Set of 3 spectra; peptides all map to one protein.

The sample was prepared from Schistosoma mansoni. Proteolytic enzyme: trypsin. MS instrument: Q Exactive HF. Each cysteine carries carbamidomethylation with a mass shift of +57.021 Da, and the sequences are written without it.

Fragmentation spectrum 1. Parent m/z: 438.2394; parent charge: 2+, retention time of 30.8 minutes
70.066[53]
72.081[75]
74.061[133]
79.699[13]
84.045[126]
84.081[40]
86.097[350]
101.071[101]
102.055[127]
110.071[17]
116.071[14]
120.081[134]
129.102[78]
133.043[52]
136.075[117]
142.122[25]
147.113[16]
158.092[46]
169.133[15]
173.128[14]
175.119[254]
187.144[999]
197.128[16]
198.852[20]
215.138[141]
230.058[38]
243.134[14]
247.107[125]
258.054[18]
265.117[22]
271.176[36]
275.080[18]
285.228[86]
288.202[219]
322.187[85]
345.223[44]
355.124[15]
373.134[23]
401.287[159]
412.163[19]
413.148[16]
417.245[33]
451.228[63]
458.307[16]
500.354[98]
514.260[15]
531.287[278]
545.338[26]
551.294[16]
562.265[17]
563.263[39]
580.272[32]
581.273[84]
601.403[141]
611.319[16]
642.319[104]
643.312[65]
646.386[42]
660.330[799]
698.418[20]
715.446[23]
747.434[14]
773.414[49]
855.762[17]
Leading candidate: CNTVLIR 0.98
Identified fragments: imm V = 72.081 | imm T = 74.061 | imm L/I = 86.097 | a1 = 133.043 | y1-NH3 = 158.092 | y1 = 175.119 | b2-NH3 = 258.054 | y2-NH3 = 271.176 | b2 = 275.080 | y2 = 288.202 | y3 = 401.287 | y4 = 500.354 | y5 = 601.403 | y6-NH3 = 698.418 | y6 = 715.446
Likely co-fragmented peptide: TLENELR [z=2] - b2 = 215.138 | y3 = 417.245 | y4 = 531.287 | y5 = 660.330 | y6 = 773.414

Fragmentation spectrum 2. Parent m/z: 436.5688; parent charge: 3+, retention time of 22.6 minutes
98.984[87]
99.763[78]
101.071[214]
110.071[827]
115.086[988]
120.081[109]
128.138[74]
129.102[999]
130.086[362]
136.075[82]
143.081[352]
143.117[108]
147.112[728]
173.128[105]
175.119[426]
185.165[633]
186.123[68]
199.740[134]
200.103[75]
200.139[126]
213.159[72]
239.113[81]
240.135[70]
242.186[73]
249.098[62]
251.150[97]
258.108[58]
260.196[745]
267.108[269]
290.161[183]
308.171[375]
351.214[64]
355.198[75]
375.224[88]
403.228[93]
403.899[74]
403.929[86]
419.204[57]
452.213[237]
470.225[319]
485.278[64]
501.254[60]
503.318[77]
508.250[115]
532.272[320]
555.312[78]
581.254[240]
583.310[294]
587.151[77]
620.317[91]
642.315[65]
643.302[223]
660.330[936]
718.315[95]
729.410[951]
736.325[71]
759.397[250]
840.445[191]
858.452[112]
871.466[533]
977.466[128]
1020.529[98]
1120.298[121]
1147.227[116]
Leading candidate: AAGIHEPEKDIK 0.99
Identified fragments: imm H = 110.071 | a2 = 115.086 | y1-H2O = 129.102 | y1-NH3 = 130.086 | b2 = 143.081 | y1 = 147.112 | b3 = 200.103 | internal HE-CO = 239.113 | y2-H2O = 242.186 | internal HE-H2O = 249.098 | internal IH = 251.150 | y2 = 260.196 | internal HE = 267.108 | y5-NH3(2+) = 308.171 | internal PEK = 355.198 | y3 = 375.224 | internal PEKD = 470.225 | y4 = 503.318 | y10(2+) = 583.310 | y6 = 729.410 | y7-H2O = 840.445 | y7 = 858.452

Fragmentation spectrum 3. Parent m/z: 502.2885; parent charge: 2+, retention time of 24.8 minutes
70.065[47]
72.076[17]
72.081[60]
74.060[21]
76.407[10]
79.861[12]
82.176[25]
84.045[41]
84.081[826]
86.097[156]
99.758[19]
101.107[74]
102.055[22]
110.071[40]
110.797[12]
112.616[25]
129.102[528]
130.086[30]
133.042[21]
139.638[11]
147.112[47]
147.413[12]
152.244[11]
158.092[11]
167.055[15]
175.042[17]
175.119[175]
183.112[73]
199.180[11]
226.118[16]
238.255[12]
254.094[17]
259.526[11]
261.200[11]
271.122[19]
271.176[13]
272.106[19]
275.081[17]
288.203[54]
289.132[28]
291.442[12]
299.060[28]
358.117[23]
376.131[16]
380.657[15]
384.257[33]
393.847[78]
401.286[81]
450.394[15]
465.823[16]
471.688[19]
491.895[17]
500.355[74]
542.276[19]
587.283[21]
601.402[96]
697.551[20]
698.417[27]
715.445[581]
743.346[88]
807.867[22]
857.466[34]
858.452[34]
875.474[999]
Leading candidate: KCNTVLIR 0.99
Identified fragments: imm V = 72.081 | imm T = 74.060 | imm K-NH3 = 84.081 | imm L/I = 86.097 | a1 = 101.107 | imm C(cam) = 133.042 | y1-NH3 = 158.092 | y1 = 175.119 | b2-H2O = 271.122 | y2-NH3 = 271.176 | b2-NH3 = 272.106 | internal CN = 275.081 | y2 = 288.203 | b2 = 289.132 | y3-NH3 = 384.257 | y3 = 401.286 | y4 = 500.355 | y5 = 601.402 | y6-NH3 = 698.417 | y6 = 715.445 | y7-H2O = 857.466 | y7-NH3 = 858.452 | y7 = 875.474

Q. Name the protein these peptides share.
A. Metallo-beta-lactamase domain-containing protein 1 (A0A5K4F0M2).

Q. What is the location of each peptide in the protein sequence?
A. KCNTVLIR (26-33), CNTVLIR (27-33), AAGIHEPEKDIK (58-69).

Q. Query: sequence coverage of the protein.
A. Coverage = 20/236 residues = 8%.